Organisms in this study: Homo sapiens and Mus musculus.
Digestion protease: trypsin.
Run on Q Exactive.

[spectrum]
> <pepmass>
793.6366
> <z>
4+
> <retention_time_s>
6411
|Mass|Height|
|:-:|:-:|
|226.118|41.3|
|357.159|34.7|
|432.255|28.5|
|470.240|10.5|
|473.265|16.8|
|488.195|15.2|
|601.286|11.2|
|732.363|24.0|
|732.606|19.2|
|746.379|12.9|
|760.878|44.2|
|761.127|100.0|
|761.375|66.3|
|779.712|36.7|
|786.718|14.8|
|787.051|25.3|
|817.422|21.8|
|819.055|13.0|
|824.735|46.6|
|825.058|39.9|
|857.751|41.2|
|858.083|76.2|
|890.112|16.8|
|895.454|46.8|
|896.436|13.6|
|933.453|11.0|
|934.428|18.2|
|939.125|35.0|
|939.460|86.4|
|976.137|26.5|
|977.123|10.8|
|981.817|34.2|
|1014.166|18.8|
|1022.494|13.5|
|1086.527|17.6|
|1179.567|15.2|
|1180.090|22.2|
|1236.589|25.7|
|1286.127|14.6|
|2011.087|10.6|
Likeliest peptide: MPQMIVNWQQQQRENWEKAQADKER
Estimated probability: 99%
Chemical formula: C135H211N43O42S2
Explained intensity: 74%
Bond coverage: 13 of 24
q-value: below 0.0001
Protein: Large ribosomal subunit protein mL64 (GADD45GIP1, Q8TAE8)
Taxon: Homo sapiens
Measured neutral mass: 3170.517 Da
Assigned peaks:
432.255  y3
746.379  y6
817.422  y7
473.265  y8^2+
1022.494  y16^2+
1086.527  y17^2+
1179.567  y18^2+
786.718  y18^3+
1236.589  y19^2+
824.735  y19^3+
1286.127  y20^2+
857.751  y20^3+
895.454  y21^3+
939.125  y22^3+
981.817  y23^3+
1014.166  y24^3+
760.878  y24^4+
357.159  b3
488.195  b4
601.286  b5
470.240  internal PQMI
761.127  y24^4+ isotope
761.375  y24^4+ 2nd isotope
787.051  y18^3+ isotope
858.083  y20^3+ isotope
939.460  y22^3+ isotope